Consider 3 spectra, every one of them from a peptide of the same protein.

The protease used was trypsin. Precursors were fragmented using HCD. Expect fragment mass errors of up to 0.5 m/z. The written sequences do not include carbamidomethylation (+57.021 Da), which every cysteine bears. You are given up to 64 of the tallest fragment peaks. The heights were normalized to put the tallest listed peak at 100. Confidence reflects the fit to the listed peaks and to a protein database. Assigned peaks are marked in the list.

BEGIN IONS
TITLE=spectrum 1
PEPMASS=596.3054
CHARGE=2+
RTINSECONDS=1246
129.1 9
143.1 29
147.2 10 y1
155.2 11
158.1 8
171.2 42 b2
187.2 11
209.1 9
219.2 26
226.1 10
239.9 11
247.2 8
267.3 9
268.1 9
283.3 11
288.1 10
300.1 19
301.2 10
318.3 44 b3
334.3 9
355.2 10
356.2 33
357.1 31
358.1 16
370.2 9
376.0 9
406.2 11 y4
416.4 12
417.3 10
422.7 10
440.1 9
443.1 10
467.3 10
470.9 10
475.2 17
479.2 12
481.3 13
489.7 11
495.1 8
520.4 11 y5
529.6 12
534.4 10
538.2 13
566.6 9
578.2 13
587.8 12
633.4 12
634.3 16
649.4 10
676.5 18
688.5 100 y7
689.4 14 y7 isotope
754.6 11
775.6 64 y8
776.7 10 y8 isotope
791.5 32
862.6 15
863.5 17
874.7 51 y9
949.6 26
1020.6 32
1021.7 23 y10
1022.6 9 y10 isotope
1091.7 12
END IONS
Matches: {"VAM(+15.99)VSPANTGTK": 0.99}

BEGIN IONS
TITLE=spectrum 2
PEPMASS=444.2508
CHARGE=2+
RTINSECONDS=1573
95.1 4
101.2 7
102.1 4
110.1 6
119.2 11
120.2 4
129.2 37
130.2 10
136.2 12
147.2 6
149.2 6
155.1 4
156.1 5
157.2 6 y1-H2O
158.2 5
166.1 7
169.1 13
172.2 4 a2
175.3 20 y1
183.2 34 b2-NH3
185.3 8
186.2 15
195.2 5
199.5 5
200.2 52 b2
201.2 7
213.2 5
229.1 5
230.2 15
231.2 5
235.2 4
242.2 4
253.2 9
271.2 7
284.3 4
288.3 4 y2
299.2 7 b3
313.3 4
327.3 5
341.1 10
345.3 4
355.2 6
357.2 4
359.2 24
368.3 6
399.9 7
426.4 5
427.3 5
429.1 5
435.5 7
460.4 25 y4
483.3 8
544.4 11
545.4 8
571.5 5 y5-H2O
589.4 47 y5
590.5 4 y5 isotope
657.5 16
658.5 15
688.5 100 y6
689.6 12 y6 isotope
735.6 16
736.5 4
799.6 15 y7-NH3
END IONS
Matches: {"AQVETAIR": 0.99}

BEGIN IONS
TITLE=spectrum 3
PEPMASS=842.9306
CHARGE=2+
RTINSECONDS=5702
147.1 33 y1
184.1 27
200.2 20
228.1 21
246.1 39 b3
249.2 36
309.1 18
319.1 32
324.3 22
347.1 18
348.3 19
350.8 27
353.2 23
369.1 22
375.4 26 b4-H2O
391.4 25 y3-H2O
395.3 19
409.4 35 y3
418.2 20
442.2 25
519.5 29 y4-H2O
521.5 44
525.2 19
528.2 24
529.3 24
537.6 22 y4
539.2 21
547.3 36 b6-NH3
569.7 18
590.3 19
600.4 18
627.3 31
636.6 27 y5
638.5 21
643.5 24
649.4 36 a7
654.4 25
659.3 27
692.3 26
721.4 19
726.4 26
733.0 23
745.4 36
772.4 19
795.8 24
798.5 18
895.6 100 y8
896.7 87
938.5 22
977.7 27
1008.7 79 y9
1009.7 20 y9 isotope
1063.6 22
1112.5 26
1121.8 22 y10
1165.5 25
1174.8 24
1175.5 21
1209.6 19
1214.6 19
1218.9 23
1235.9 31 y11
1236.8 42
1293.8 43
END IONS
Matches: {"SGTFGNLLTGTVQFDK": 0.99}

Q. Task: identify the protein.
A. Branched-chain amino acid ABC transporter, periplasmic amino acid-binding protein (DR_1038, Q9RVJ0).

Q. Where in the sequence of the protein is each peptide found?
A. VAMVSPANTGTK (126-137), AQVETAIR (340-347), SGTFGNLLTGTVQFDK (348-363).

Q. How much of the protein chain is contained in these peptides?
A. Covered: 36 of 393 residues = 9%.